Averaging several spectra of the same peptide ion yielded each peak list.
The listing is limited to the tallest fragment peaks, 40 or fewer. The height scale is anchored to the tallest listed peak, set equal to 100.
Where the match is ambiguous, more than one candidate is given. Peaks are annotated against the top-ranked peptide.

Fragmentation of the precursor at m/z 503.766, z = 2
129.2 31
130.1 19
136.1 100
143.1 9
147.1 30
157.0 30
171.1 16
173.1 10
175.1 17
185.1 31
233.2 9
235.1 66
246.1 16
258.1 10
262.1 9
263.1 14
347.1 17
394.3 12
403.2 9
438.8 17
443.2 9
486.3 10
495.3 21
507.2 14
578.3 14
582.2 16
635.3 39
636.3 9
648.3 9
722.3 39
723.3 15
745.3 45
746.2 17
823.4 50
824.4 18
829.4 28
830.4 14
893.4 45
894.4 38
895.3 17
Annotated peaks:
147.1,y1 +K
246.1,y2 +V
347.1,y3 +T
893.4,y8
171.1,b2 +IG
443.2,y4-NH3
143.1,a2
258.1,a3
Candidate: IGDM[Oxidation]NITVK
Certainty: near certain
Also possible: none
Mods: oxidation on M4; Elemental formula: C42H75N11O15S; Theoretical neutral mass: 1005.5165 Da; Backbone bonds with an ion: 5 of 8; Residues the ladder does not order: D3-I6

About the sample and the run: Sampled organism(s): Zea mays. Fragmented using HCD. The fragment scans are low resolution (about ±0.5 m/z).